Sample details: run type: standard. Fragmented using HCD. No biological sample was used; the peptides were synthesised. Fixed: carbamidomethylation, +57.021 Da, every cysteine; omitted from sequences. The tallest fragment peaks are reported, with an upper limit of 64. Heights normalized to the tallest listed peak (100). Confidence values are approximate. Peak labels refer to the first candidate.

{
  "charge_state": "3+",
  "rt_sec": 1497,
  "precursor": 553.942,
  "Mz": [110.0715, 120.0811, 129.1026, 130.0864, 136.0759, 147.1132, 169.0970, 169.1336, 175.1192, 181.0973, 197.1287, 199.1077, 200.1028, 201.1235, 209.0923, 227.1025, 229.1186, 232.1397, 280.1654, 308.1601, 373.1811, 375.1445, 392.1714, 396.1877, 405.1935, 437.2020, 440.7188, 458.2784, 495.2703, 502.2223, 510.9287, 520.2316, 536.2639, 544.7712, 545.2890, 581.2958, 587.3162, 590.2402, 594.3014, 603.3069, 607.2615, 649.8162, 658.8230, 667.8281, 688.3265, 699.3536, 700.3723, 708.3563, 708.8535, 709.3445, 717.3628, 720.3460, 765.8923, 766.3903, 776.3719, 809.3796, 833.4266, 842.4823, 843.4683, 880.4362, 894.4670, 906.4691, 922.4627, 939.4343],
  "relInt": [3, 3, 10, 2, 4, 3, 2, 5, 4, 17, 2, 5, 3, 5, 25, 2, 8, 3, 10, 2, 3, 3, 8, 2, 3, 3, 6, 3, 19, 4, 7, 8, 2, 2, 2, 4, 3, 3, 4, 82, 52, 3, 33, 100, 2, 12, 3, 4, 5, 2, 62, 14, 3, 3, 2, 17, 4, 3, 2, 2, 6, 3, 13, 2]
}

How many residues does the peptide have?
Residue count: 14.

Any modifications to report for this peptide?
No, there is none to report.

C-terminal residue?
R = arginine.

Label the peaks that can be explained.
y1 = 175.1192 | y2 = 232.1397 | y3 = 392.1714 | y4 = 520.2316 | y5 = 607.2615 | y6 = 720.3460 | y7 = 833.4266 | y8^2+ = 495.2703 | y10^2+ = 603.3069 | y11^2+ = 667.8281 | y12^2+ = 717.3628 | y13^2+ = 765.8923 | y13^3+ = 510.9287 | b2 = 227.1025 | y3-NH3 = 375.1445 | y4-H2O = 502.2223 | y5-NH3 = 590.2402 | y10-H2O^2+ = 594.3014 | y11-H2O^2+ = 658.8230 | y12-H2O^2+ = 708.3563 | y12-NH3^2+ = 708.8535 | b2-H2O = 209.0923 | b3-H2O = 308.1601 | b4-H2O = 437.2020 | b7-H2O = 809.3796 | b7-H2O^2+ = 405.1935 | b8-H2O = 922.4627 | a2 = 199.1077 | int(PV-CO) = 169.1336 | int(PV) = 197.1287 | int(IS) = 201.1235 | int(VE) = 229.1186 | int(TDR) = 373.1811 | y13^2+ M+1 = 766.3903

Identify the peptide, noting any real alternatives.
EPVETDRIISQCGR
Estimated probability: 99%